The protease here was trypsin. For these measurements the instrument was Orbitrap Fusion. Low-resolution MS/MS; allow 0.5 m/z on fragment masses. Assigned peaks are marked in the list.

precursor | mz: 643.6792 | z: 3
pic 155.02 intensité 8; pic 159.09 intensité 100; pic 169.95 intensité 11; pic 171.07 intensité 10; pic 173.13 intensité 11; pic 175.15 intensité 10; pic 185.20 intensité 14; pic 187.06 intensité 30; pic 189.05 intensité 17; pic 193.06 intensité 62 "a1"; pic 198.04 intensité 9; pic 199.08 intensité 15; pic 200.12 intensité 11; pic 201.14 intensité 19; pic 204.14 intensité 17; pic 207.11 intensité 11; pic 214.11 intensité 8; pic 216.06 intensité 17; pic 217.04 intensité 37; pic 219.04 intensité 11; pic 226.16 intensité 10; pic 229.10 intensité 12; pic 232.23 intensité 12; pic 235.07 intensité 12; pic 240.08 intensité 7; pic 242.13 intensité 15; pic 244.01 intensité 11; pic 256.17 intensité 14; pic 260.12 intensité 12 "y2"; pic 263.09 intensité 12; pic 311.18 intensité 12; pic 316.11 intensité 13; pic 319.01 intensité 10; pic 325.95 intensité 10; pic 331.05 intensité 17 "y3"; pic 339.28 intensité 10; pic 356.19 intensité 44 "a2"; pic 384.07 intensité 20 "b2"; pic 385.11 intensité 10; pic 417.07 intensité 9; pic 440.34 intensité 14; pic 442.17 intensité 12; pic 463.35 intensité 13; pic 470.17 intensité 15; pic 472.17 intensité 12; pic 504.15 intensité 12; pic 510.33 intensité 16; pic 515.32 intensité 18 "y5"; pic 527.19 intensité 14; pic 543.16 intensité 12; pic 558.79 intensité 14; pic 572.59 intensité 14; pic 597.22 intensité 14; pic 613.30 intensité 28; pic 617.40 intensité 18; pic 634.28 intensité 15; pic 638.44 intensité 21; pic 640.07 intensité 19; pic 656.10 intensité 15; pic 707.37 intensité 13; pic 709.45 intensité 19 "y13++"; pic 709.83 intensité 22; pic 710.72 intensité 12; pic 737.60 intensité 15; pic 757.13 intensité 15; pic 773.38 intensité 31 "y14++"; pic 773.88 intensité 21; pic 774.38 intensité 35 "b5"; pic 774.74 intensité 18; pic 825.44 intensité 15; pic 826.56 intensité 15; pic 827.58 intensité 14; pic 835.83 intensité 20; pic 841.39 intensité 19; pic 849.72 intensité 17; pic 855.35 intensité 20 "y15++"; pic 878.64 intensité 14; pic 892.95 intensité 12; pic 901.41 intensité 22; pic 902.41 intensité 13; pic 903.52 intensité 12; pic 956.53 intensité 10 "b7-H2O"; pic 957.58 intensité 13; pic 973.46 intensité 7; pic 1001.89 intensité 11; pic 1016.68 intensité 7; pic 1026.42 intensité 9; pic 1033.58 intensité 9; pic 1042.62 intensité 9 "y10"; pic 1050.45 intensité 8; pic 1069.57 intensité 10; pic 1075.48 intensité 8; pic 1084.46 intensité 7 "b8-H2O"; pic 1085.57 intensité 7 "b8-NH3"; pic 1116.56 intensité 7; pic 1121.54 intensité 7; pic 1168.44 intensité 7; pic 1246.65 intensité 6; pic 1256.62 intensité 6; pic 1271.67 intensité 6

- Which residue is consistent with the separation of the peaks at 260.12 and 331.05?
  The residue mass of alanine (A) is 71.04, which matches the gap of 70.93.

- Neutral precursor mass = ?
  Take the m/z, subtract 1.00728, multiply what remains by 3, and you get 1928.016 Da.

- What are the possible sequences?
  (cam)-YYKDFLSQGVRPSALK
How sure: strong, 85%

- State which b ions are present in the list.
  b2 and b5.

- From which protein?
  Beta-glucosidase 23 (BGLU23, Q9SR37), residues 505 to 520; number of other genes with the same peptide: 1.